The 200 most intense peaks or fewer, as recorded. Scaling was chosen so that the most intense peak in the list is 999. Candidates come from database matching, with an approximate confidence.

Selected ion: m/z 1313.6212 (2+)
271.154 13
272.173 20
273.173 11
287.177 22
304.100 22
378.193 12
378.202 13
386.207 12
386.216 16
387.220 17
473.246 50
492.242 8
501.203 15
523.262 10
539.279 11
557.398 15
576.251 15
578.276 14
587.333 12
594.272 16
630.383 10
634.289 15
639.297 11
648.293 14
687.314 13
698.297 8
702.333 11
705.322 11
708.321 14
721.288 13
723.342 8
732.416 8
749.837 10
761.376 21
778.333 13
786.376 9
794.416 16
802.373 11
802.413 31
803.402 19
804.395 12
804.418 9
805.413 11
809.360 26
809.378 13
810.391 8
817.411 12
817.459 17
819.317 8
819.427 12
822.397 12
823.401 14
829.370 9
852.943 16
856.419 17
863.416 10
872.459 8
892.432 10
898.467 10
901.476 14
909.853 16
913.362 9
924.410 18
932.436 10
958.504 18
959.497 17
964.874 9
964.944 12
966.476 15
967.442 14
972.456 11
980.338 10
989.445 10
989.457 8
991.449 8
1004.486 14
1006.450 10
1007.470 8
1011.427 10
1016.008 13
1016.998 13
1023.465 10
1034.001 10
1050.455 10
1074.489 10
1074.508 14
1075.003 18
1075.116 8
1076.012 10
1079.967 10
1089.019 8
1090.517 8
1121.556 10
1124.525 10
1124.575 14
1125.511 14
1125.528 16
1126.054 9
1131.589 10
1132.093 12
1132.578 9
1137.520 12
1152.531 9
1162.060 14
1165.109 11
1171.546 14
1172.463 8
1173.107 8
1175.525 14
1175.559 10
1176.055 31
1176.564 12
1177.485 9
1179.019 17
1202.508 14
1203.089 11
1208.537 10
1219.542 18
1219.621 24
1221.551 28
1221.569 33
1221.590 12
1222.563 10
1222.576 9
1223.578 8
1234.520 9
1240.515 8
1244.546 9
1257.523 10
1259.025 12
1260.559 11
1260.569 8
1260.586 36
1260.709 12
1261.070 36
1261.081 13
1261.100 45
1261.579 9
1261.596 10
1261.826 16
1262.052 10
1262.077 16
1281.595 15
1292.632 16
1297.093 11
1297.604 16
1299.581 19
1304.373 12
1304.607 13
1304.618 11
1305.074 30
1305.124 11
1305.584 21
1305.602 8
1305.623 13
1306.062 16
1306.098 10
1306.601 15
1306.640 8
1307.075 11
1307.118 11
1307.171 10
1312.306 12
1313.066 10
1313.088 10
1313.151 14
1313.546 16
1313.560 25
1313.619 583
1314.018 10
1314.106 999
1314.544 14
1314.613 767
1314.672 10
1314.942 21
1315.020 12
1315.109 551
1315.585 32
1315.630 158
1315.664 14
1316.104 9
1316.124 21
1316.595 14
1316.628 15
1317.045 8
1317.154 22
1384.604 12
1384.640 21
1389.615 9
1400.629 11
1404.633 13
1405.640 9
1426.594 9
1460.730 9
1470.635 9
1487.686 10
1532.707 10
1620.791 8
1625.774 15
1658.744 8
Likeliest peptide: IYTTN(+0.98)GAVADYFSTYGVTDISNPR (more likely than not, 75%)
Peak assignments:
  272.173 y2
  386.216 y3
  473.246 y4
  802.413 y7
  901.476 y8
  958.504 y9
  1121.556 y10
  810.391 y14++
  1016.998 y19++
  1074.508 y20++
  1175.525 y22++
  378.202 b3
  594.272 b5
  892.432 b9
  1007.470 b10
  1404.633 b13
  1292.632 y12-NH3
  705.322 b7-NH3
  803.402 b8-H2O
  989.445 b10-H2O
  1152.531 b11-H2O
  1299.581 b12-H2O
  1487.686 b14-H2O
  1304.618 precursor-H2O++
  1313.619 precursor++
  1075.003 y20++ M+1
  1305.124 precursor-H2O++ M+1
  1305.623 precursor-H2O++ M+2
  1405.640 b13 M+1

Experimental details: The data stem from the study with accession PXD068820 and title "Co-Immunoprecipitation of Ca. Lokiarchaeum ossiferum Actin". The sample comes from Candidatus Lokiarchaeum ossiferum. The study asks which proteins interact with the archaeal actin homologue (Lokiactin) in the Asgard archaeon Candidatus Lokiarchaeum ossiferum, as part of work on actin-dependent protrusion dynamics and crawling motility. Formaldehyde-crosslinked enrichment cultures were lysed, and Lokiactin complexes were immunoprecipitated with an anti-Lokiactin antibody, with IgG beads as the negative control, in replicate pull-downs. The sample: material: formaldehyde-crosslinked cell lysate; treatment: anti-Lokiactin antibody pull-down; extract: immunoprecipitation, on-bead digest. Proteolysis was carried out with trypsin. Instrument = timsTOF HT.